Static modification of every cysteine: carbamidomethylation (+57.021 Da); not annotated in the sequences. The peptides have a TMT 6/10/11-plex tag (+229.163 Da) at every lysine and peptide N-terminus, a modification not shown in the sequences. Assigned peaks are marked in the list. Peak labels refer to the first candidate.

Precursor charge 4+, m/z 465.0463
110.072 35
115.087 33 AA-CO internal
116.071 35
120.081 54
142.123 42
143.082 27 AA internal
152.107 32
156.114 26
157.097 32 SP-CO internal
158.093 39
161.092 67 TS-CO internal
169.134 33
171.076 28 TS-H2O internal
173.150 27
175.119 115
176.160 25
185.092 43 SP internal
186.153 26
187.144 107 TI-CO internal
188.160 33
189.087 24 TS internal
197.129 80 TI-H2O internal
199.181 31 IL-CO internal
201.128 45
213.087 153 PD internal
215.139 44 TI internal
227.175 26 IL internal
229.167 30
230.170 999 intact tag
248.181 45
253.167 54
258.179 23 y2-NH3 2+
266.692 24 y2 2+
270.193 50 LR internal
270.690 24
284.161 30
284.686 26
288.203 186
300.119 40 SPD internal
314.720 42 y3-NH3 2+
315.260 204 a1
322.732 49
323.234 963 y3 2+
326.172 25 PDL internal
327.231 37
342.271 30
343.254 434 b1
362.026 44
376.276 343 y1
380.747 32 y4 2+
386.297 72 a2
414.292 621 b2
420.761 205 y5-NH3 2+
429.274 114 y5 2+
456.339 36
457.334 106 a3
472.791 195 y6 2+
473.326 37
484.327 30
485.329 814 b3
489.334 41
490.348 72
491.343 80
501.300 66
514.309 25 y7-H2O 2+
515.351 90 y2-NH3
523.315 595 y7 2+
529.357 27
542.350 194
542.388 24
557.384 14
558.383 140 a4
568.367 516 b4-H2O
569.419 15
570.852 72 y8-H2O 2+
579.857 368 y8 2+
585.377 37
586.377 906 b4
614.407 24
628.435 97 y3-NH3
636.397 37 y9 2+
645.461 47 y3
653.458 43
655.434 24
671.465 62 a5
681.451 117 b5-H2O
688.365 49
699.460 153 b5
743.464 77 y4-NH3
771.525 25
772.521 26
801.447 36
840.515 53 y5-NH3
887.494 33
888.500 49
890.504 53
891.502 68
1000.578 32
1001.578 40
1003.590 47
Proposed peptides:
1. IAATILTSPDLRK | near certain, 99%
Molecular formula: C78[13C]8H151N19[15N]2O23
Precursor mass error: +3.2 ppm
Backbone bonds with an ion: 12 of 12
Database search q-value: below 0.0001
From protein: Aspartate aminotransferase, mitochondrial (Got2, P05202)
Location: 326-338
Precursor neutral mass: 1856.156 Da
Stretches of unproven order: none

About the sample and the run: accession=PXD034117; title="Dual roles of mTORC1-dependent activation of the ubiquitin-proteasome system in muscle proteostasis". The sample originates from Mus musculus. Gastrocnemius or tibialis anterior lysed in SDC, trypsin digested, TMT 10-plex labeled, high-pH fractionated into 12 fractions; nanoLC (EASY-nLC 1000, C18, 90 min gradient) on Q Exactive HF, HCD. Sample conditions: material: skeletal muscle. Digestion enzyme: trypsin. Source instrument: Q Exactive HF.